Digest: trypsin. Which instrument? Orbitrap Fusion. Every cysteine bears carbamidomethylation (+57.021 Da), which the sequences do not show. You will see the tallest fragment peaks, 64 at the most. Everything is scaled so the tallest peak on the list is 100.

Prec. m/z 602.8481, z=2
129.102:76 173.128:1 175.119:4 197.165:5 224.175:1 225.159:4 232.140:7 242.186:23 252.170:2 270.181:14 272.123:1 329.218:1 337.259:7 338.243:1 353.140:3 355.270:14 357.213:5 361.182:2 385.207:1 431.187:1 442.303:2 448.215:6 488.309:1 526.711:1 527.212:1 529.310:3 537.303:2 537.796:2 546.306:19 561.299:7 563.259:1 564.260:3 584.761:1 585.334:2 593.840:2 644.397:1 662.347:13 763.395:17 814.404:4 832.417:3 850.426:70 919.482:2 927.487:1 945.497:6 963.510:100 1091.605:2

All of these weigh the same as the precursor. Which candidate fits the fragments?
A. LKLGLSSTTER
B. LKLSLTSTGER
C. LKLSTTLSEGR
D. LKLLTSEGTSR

Choice C (LKLSTTLSEGR). b and y ions matched: 7 for A, 10 for B, 15 for C and 7 for D.

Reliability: 0.99
Assignments: {"175.119": "y1", "224.175": "b2-H2O", "225.159": "b2-NH3", "232.140": "y2", "242.186": "b2", "329.218": "int(KLS)", "337.259": "b3-H2O", "338.243": "b3-NH3", "355.270": "b3", "361.182": "y3", "431.187": "y4-NH3", "442.303": "b4", "448.215": "y4", "537.303": "y10-H2O 2+", "537.796": "y10-NH3 2+", "546.306": "y10 2+", "561.299": "y5", "593.840": "p-H2O 2+", "644.397": "b6", "662.347": "y6", "763.395": "y7", "832.417": "y8-H2O", "850.426": "y8", "945.497": "y9-H2O", "963.510": "y9", "1091.605": "y10"}